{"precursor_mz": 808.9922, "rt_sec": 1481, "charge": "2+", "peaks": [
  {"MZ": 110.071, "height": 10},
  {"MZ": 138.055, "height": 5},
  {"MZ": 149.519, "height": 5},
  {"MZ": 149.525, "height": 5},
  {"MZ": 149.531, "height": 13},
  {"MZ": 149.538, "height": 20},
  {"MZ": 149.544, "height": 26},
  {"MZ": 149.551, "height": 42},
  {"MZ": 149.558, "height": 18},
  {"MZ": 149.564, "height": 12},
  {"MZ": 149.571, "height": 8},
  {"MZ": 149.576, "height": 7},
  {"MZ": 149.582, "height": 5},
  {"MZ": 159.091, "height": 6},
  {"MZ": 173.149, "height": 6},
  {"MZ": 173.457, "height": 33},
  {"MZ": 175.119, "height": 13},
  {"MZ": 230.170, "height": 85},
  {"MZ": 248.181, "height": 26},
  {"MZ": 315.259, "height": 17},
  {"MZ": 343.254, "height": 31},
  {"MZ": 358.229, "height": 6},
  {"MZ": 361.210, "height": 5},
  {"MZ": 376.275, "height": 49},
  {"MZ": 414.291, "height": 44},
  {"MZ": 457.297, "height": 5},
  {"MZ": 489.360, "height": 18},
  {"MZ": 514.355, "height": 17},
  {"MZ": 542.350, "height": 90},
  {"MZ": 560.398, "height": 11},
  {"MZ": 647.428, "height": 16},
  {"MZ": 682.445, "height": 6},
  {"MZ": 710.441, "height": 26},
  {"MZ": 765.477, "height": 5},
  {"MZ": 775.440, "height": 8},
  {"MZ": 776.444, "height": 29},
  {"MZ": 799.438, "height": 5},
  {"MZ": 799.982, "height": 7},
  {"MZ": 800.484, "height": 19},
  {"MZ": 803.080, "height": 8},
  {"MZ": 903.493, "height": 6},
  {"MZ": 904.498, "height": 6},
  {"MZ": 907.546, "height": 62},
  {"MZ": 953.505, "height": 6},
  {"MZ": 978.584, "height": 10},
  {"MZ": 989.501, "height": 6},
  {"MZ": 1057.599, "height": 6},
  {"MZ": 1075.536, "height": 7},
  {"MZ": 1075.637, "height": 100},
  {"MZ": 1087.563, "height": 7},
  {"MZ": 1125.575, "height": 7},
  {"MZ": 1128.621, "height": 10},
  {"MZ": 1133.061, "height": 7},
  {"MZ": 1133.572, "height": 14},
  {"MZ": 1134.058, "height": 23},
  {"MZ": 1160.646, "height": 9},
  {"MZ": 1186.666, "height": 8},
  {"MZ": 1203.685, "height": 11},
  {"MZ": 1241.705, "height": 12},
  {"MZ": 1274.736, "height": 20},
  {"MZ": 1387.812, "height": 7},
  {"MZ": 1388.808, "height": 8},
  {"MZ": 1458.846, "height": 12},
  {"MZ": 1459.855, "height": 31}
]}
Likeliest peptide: (tmt)-LAQPAPYSAIK(tmt), 99%
Modifications: a TMT 6/10/11-plex tag on the N-terminus and a TMT 6/10/11-plex tag on K11 | Chemical formula: C70[13C]8H127N15[15N]2O19 | Calculated monoisotopic mass: 1615.9703 Da | Error: -0.3 ppm | Share of listed intensity explained: 58% | Bonds covered: 9 of 10 | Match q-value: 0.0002 | Protein: Glyceraldehyde-3-phosphate dehydrogenase, testis-specific (GAPDHS, O14556) | Protein positions: 321-331 | Organism: Homo sapiens
Annotation:
mz,ion
230.170,whole tag
315.259,a1
343.254,b1
376.275,y1
414.291,b2
489.360,y2
514.355,a3
542.350,b3
560.398,y3
647.428,y4
682.445,a5
710.441,b5
799.982,parent-18^2+
800.484,parent-17^2+
907.546,y6
978.584,y7
1057.599,b8
1075.637,y8
1128.621,b9
1186.666,y9-17
1203.685,y9
1241.705,b10
1274.736,y10

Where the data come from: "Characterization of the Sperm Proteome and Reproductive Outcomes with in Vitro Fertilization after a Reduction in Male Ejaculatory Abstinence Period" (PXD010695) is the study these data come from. In terms of species, the sample is from Homo sapiens. Sperm proteins digested with trypsin; label-free LC-MS/MS proteomics and analysis of lysine modifications (trimethyl, butyryl, propionyl, malonyl). Proteins were digested with trypsin. Fragmentation by HCD; spectra measured on Orbitrap Fusion.